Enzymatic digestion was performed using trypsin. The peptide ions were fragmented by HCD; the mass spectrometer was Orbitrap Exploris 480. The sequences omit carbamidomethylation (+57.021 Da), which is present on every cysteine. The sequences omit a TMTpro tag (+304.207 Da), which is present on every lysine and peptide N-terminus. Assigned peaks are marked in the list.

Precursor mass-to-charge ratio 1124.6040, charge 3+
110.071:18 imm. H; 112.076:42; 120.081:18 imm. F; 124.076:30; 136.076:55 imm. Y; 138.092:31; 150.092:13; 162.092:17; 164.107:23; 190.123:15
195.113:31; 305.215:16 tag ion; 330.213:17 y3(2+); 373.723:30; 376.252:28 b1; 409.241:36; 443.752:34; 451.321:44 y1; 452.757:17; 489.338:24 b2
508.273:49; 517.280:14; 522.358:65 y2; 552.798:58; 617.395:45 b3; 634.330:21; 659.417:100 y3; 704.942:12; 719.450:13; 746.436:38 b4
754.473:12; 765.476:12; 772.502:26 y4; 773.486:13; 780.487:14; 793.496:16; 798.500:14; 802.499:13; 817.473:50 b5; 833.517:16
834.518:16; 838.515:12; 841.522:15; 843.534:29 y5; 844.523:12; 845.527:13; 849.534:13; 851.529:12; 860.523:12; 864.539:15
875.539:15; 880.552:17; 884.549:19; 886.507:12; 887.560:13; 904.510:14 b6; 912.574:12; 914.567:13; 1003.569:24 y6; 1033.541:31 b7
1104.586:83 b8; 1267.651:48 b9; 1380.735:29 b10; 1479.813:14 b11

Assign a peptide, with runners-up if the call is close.
ALQEASEAYLVGLFEDTNLCAIHAK
Chance of being right: 99%

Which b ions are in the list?
b1, b2, b3, b4, b5, b6, b7, b8, b9, b10 and b11.

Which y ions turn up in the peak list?
y1, y2, y3, y4, y5 and y6.